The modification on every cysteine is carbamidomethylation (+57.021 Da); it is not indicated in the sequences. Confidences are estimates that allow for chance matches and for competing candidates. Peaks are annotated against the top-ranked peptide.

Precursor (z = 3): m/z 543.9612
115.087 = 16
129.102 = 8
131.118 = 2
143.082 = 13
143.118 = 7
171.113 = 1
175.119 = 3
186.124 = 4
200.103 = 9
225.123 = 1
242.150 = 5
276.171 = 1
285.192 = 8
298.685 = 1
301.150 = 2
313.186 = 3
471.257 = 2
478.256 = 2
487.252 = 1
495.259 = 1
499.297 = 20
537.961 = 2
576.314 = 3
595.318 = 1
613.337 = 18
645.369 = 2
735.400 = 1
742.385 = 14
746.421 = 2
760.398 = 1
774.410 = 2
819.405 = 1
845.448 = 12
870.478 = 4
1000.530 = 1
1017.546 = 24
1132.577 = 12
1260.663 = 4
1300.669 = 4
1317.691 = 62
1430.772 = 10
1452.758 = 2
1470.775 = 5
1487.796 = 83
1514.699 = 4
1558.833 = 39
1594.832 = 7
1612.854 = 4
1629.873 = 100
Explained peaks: 175.12 (y1 +R); 499.30 (y4 +PNL); 742.39 (y6 +EN); 870.48 (y7 +K); 1132.58 (y9 +DF); 1260.66 (y10 +K); 1317.69 (y11 +G); 1430.77 (y12 +I); 1487.80 (y13 +G); 1558.83 (y14 +A); 143.08 (b2 +AA); 200.10 (b3 +G); 313.19 (b4 +I); 760.40 (b8); 1000.53 (y8-NH3); 1300.67 (y11-NH3); 1470.78 (y13-NH3); 735.40 (y13-H2O++); 595.32 (b7-H2O); 115.09 (a2); 285.19 (a4); 537.96 (prec-H2O+++); 1629.87 (prec); 143.12 (int GI-CO); 171.11 (int GI); 186.12 (int GK); 242.15 (int AGI); 276.17 (int FK); 301.15 (int GKD)
Likeliest peptide: AAGIGKDFKENPNLR
Conf.: 99%
PTMs: none
Theoretical neutral mass: 1628.8635 Da
Error: -1.0 ppm
Explained intensity: 81%
Cleavages seen: 10 of 14
Species: Homo sapiens

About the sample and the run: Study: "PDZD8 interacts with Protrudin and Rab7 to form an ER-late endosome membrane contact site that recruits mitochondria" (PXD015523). The sample was obtained from Homo sapiens. Recorded for this sample: strain: HCT116; material: cells; treatment: DSP crosslinking; extract: immunoprecipitation, on-bead tryptic digest. Enzyme used for proteolysis: trypsin. Measured on Q Exactive Plus. Fragment peaks have been charge-reduced to 1+ wherever their charge could be determined.